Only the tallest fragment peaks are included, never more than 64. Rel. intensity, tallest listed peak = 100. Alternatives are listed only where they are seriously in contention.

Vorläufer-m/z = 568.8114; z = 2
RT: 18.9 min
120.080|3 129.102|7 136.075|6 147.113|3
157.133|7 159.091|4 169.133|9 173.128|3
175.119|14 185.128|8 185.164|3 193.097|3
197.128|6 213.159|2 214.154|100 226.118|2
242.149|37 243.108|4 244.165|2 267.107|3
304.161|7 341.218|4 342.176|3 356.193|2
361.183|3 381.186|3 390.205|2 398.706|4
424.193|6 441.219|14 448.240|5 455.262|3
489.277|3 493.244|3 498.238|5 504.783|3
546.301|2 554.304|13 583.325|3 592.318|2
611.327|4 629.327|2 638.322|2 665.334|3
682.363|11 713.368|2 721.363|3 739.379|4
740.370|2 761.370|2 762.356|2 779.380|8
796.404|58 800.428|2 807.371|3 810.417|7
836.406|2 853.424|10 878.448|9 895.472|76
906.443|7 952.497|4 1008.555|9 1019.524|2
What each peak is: y1 +R (175.119); y2 +E (304.161); y3 +H (441.219); y4 +L (554.304); y5 +Q (682.363); y6 +N (796.404); y6++ (398.706); y7 +V (895.472); y7++ (448.240); y8 +L (1008.555); y8++ (504.783); b2 +(+57.02)-AL (242.149); b3 +V (341.218); b4 +N (455.262); y3-NH3 (424.193); y5-NH3 (665.334); y6-NH3 (779.380); y7-NH3 (878.448); a2 (214.154); int LV-CO (185.164); int LV (213.159); int NQ (243.108); int HE (267.107); int VNQ (342.176); int NQL (356.193)
Candidate sequences:
1. (+57.02)-ALVNQLHER 85%
Modifications: carbamidomethylation on the N-terminus
Calculated mass: 1135.6098 Da
Error: -1.4 ppm
Backbone bonds with an ion: 8 of 8
Precursor neutral mass: 1135.608 Da

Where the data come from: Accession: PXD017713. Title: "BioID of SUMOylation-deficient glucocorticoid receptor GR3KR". Organism(s): Homo sapiens. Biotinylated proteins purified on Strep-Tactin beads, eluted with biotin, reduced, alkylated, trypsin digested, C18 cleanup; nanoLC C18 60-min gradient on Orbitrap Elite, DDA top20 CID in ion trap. Sample details: strain: Flp-In 293 T-REx; material: cells; genotype: BirA*-GR3KR SUMOylation-deficient glucocorticoid receptor (K277,293,703R), tetracycline-inducible; treatment: dexamethasone; time: 6 h; extract: Strep-Tactin biotin pull-down. Enzymatic digestion was performed using trypsin. Peptides were fragmented with HCD and the spectra were recorded on LTQ Orbitrap Elite.